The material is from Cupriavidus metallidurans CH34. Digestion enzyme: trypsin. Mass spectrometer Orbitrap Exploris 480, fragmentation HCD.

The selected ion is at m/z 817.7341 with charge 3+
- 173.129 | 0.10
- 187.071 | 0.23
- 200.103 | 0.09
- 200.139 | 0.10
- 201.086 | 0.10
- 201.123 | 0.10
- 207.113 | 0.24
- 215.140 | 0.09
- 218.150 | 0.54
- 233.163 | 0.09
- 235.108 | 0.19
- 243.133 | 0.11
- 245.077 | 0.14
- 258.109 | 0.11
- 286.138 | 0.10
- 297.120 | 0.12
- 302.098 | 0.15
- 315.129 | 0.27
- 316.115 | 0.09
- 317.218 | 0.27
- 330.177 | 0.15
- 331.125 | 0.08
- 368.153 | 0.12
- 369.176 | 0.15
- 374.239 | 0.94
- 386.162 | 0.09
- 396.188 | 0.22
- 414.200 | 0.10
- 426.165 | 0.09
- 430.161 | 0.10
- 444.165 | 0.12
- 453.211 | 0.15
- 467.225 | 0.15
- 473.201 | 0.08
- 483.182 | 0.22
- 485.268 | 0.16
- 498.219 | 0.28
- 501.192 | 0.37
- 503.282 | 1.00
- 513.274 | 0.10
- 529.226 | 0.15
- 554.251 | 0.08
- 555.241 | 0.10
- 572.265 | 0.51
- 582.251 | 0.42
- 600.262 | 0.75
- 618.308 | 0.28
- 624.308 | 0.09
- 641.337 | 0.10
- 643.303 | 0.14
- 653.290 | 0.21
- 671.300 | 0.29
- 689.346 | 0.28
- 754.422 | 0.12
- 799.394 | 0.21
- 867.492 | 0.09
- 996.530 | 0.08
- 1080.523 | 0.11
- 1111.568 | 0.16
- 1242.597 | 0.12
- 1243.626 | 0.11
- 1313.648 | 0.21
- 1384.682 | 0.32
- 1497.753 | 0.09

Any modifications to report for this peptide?
No, none to report.

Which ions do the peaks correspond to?
513.274,y5
641.337,y6 +Q
754.422,y7 +I
867.492,y8 +L
996.530,y9 +E
1111.568,y10 +D
1242.597,y11 +M
1313.648,y12 +A
1384.682,y13 +A
1497.753,y14 +I
235.108,b2 +FS
624.308,y6-NH3
330.177,b3-H2O
207.113,a2

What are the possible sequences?
FSLEGGESFIAAMDELIQHAGTK [confident]

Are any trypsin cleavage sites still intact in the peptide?
There are none.